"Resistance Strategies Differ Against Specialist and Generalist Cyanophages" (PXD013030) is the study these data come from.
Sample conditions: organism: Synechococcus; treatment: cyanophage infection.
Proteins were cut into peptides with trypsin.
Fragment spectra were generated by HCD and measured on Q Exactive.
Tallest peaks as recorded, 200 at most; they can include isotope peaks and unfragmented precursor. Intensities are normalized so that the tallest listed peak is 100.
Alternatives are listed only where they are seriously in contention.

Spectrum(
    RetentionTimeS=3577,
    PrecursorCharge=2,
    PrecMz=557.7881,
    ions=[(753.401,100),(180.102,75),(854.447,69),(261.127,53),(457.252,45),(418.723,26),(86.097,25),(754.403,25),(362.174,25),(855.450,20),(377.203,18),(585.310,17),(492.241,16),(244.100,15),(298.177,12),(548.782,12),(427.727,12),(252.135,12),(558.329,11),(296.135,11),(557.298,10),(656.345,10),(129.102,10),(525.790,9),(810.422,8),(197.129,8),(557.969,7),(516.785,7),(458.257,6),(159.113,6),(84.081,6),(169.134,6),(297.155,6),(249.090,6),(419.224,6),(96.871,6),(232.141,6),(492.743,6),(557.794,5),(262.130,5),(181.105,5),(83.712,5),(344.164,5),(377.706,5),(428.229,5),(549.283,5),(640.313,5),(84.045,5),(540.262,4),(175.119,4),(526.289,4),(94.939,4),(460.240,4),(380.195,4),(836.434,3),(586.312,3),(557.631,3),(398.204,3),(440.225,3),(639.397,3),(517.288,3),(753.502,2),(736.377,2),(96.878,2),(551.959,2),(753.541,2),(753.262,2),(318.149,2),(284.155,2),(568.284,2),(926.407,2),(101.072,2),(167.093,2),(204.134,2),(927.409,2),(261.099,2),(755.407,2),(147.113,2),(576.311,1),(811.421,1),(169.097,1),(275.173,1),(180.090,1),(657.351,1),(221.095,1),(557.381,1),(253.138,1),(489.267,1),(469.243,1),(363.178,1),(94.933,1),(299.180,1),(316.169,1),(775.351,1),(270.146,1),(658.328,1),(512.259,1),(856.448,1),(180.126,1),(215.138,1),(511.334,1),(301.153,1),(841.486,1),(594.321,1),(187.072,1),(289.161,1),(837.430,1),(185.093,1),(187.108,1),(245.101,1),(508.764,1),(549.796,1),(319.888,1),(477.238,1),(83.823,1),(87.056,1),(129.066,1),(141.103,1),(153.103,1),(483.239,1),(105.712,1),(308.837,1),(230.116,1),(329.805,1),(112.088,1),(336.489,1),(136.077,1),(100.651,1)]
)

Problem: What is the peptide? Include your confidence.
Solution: LM[Oxidation]TPAQPQGR
Match probability: 0.99

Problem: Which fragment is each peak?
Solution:
| m/z | ion |
|---|---|
| 84.045 | Imm-Q-NH3 |
| 86.097 | Imm-L/I |
| 101.072 | Imm-Q |
| 112.088 | Imm-R-NH3 |
| 141.103 | PA-CO internal |
| 169.097 | PA internal |
| 175.119 | y1 |
| 197.129 | b2-CH4SO |
| 221.095 | M[Oxidation]T-CO internal |
| 232.141 | y2 |
| 249.090 | M[Oxidation]T internal |
| 252.135 | TPA-H2O internal |
| 253.138 | TPA-H2O internal 13C |
| 261.127 | b2 |
| 262.130 | b2 13C |
| 270.146 | TPA internal |
| 297.155 | PAQ internal |
| 298.177 | b3-CH4SO |
| 299.180 | b3-CH4SO 13C |
| 344.164 | b3-H2O |
| 362.174 | b3 |
| 363.178 | b3 13C |
| 377.203 | y7^2 |
| 377.706 | y7^2 13C |
| 398.204 | TPAQ internal |
| 418.723 | y8-H2O^2 |
| 419.224 | y8-H2O^2 13C |
| 427.727 | y8^2 |
| 428.229 | y8^2 13C |
| 440.225 | y4-NH3 |
| 457.252 | y4 |
| 458.257 | y4 13C |
| 492.241 | y9-H2O^2 |
| 492.743 | y9-H2O^2 13C |
| 512.259 | b5-H2O |
| 525.790 | parent-CH4SO^2 |
| 526.289 | parent-CH4SO^2 13C |
| 548.782 | parent-H2O^2 |
| 549.283 | parent-H2O^2 13C |
| 568.284 | y5-NH3 |
| 585.310 | y5 |
| 586.312 | y5 13C |
| 594.321 | b6-CH4SO |
| 640.313 | b6-H2O |
| 656.345 | y6 |
| 657.351 | y6 13C |
| 658.328 | b6 |
| 736.377 | y7-NH3 |
| 753.401 | y7 |
| 754.403 | y7 13C |
| 755.407 | y7 13C2 |
| 836.434 | y8-H2O |
| 837.430 | y8-H2O 13C |
| 854.447 | y8 |
| 855.450 | y8 13C |
| 856.448 | y8 13C2 |

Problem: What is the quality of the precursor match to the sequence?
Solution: With a calculated m/z of 557.7873, the error comes to +1.4 ppm.